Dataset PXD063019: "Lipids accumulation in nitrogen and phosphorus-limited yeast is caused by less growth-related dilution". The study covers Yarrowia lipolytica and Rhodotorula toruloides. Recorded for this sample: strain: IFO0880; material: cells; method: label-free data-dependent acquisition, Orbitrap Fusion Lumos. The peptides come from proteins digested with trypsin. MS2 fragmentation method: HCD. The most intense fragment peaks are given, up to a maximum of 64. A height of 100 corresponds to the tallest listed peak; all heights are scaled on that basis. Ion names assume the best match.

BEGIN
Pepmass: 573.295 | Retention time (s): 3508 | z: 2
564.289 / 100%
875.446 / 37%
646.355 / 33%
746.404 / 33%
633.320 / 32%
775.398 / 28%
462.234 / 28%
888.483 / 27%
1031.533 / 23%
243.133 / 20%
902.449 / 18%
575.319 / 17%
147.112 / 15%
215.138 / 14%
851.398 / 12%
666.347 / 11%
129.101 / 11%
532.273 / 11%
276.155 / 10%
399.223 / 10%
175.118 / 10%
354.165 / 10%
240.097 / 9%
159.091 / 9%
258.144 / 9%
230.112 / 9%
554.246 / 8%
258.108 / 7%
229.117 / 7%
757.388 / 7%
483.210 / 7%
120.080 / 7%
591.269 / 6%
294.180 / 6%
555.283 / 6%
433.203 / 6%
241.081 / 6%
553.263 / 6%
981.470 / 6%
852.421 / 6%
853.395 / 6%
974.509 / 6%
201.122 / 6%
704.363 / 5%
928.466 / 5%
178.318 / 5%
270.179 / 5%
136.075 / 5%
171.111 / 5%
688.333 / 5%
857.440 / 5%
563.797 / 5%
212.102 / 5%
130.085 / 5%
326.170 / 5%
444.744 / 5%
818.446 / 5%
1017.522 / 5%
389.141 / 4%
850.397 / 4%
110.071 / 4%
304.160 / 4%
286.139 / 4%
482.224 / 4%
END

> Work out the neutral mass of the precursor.
Applying (m/z − 1.00728) × 2 yields 1144.575 Da.

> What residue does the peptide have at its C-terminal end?
K (lysine).

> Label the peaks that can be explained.
mz,ion
147.112,y1 +K
276.155,y2 +E
462.234,y3 +W
575.319,y4 +L
646.355,y5 +A
775.398,y6 +E
888.483,y7 +L
444.744,y7++
1017.522,y8 +E
258.108,b2 +QE
129.101,y1-H2O
130.085,y1-NH3
258.144,y2-H2O
757.388,y6-H2O
240.097,b2-H2O
241.081,b2-NH3
354.165,b3-NH3
482.224,b4-H2O
483.210,b4-NH3
553.263,b5-H2O
554.246,b5-NH3
666.347,b6-H2O
852.421,b7-H2O
981.470,b8-H2O
230.112,a2
564.289,p-H2O++
215.138,int(EL-CO)
243.133,int(EL)
159.091,immonium W

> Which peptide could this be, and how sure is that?
QELEALWEK
Confidence: 99%
Probable second peptide in the scan: LGVELTVEER [z=2] - b2 171.111, y1 175.118, b3 270.179, y2 304.160, b4 399.223, y3 433.203, y4 532.273, y5 633.320, y6 746.404, y7 875.446, y8 974.509, y9 1031.533